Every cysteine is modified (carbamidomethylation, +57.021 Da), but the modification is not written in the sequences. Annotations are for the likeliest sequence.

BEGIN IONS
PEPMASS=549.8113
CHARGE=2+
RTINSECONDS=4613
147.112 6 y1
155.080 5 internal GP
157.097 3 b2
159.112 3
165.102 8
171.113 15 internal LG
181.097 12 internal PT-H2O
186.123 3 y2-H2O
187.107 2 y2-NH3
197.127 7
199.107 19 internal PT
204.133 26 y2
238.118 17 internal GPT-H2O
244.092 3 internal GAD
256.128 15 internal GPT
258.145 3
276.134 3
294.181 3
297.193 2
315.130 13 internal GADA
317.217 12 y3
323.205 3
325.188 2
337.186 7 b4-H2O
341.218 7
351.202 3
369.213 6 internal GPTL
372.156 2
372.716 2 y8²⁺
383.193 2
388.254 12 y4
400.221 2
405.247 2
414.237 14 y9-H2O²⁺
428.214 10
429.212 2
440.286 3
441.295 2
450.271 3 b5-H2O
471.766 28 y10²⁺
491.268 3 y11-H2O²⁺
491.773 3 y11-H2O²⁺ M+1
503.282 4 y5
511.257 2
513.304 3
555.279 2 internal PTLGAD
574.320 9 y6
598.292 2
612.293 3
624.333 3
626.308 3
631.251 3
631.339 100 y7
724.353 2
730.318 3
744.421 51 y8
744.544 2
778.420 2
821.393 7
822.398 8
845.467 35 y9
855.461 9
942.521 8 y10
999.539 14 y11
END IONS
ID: VGPTLGADAIGK
Estimated confidence: secure
Mods: none
Formula: C48H83N13O16
Calculated mass: 1097.6081 Da

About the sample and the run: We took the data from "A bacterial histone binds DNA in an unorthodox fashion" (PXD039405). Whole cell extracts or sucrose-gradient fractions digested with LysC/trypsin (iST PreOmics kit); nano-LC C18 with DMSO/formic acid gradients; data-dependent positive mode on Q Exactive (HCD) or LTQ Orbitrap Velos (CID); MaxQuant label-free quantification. Sample details: organism: Bdellovibrio bacteriovorus; material: cells; extract: whole cell extract; method: Q Exactive, HCD, 120 min gradient. Digestion enzyme: trypsin. Fragmentation technique: HCD.